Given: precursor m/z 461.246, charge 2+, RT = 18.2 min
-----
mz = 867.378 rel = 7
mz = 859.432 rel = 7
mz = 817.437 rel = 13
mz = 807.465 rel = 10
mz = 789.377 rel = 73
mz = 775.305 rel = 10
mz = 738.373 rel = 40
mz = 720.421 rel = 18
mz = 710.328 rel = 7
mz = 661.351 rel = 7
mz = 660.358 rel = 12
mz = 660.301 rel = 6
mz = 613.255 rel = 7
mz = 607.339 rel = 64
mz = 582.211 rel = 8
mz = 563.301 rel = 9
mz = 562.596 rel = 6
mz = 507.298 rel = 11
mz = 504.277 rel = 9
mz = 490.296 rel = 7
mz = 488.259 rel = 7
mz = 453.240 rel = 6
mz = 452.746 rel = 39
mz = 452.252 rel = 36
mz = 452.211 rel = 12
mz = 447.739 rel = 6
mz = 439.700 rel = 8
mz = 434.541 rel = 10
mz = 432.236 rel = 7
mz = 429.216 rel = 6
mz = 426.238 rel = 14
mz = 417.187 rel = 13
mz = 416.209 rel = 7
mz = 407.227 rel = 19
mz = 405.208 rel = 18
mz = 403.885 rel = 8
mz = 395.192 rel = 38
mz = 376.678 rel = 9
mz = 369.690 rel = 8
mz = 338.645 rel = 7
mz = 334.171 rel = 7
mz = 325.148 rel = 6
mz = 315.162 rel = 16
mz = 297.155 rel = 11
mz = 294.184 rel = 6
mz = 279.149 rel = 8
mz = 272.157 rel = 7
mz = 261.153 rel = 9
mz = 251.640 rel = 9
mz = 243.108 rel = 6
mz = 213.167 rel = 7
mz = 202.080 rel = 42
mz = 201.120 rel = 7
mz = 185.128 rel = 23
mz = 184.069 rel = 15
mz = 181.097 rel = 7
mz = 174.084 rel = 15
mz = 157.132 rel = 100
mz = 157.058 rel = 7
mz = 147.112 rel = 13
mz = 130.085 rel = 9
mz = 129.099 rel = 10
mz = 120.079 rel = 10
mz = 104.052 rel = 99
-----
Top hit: SNLVSHHK
Conf.: 0.80
Interpreted peaks:
-----
mz = 867.378 rel = 7 assignment = ?
mz = 859.432 rel = 7 assignment = ?
mz = 817.437 rel = 13 assignment = y7-NH3
mz = 807.465 rel = 10 assignment = ?
mz = 789.377 rel = 73 assignment = ?
mz = 775.305 rel = 10 assignment = ?
mz = 738.373 rel = 40 assignment = ?
mz = 720.421 rel = 18 assignment = y6
mz = 710.328 rel = 7 assignment = ?
mz = 661.351 rel = 7 assignment = ?
mz = 660.358 rel = 12 assignment = ?
mz = 660.301 rel = 6 assignment = ?
mz = 613.255 rel = 7 assignment = ?
mz = 607.339 rel = 64 assignment = y5
mz = 582.211 rel = 8 assignment = ?
mz = 563.301 rel = 9 assignment = ?
mz = 562.596 rel = 6 assignment = ?
mz = 507.298 rel = 11 assignment = ?
mz = 504.277 rel = 9 assignment = ?
mz = 490.296 rel = 7 assignment = ?
mz = 488.259 rel = 7 assignment = ?
mz = 453.240 rel = 6 assignment = ?
mz = 452.746 rel = 39 assignment = ?
mz = 452.252 rel = 36 assignment = ?
mz = 452.211 rel = 12 assignment = ?
mz = 447.739 rel = 6 assignment = ?
mz = 439.700 rel = 8 assignment = ?
mz = 434.541 rel = 10 assignment = ?
mz = 432.236 rel = 7 assignment = ?
mz = 429.216 rel = 6 assignment = ?
mz = 426.238 rel = 14 assignment = ?
mz = 417.187 rel = 13 assignment = ?
mz = 416.209 rel = 7 assignment = ?
mz = 407.227 rel = 19 assignment = ?
mz = 405.208 rel = 18 assignment = ?
mz = 403.885 rel = 8 assignment = ?
mz = 395.192 rel = 38 assignment = ?
mz = 376.678 rel = 9 assignment = ?
mz = 369.690 rel = 8 assignment = ?
mz = 338.645 rel = 7 assignment = ?
mz = 334.171 rel = 7 assignment = ?
mz = 325.148 rel = 6 assignment = ?
mz = 315.162 rel = 16 assignment = b3
mz = 297.155 rel = 11 assignment = b3-H2O
mz = 294.184 rel = 6 assignment = ?
mz = 279.149 rel = 8 assignment = ?
mz = 272.157 rel = 7 assignment = ?
mz = 261.153 rel = 9 assignment = ?
mz = 251.640 rel = 9 assignment = ?
mz = 243.108 rel = 6 assignment = ?
mz = 213.167 rel = 7 assignment = ?
mz = 202.080 rel = 42 assignment = b2
mz = 201.120 rel = 7 assignment = ?
mz = 185.128 rel = 23 assignment = ?
mz = 184.069 rel = 15 assignment = b2-H2O
mz = 181.097 rel = 7 assignment = ?
mz = 174.084 rel = 15 assignment = a2
mz = 157.132 rel = 100 assignment = ?
mz = 157.058 rel = 7 assignment = ?
mz = 147.112 rel = 13 assignment = y1
mz = 130.085 rel = 9 assignment = y1-NH3
mz = 129.099 rel = 10 assignment = ?
mz = 120.079 rel = 10 assignment = ?
mz = 104.052 rel = 99 assignment = ?
-----

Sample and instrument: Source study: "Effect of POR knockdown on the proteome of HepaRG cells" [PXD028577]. The sample was sourced from Homo sapiens. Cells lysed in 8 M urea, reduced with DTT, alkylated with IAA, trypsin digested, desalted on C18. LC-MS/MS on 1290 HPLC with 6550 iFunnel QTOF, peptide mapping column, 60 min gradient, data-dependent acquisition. Sample conditions: strain: HepaRG; material: differentiated HepaRG cells. enzyme=trypsin. Data were collected on 6550 iFunnel Q-TOF LC/MS.